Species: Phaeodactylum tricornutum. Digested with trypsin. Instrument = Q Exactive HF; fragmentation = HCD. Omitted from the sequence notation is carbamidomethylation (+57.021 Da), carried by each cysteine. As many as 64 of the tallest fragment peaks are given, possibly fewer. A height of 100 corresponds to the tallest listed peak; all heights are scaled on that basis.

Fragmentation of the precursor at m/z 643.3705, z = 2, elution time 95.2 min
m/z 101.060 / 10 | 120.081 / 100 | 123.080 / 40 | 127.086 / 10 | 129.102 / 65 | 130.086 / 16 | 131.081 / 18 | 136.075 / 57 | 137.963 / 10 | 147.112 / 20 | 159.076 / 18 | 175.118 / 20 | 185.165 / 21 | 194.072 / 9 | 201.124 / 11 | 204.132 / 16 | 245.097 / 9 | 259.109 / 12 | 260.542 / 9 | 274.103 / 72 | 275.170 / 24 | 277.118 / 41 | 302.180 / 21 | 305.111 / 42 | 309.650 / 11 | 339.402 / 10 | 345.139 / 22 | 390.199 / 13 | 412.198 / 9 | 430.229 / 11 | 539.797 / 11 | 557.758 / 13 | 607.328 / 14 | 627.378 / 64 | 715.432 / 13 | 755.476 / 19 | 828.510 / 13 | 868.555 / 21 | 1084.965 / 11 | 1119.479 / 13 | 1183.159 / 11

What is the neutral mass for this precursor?
It comes to 1284.726 Da, via (m/z − 1.00728) × 2.

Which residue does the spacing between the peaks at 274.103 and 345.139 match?
A gap of 71.036 fits alanine (A), residue mass 71.037.

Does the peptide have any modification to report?
No, there is none to report.

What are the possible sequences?
SADAILIVLDAGK
Certainty: 0.99

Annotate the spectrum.
147.112: y1+
204.132: y2+
275.170: y3+
390.199: y4+
715.432: y7+
828.510: y8+
159.076: b2+
274.103: b3+
345.139: b4+
129.102: y1-H2O+
130.086: y1-NH3+
131.081: a2+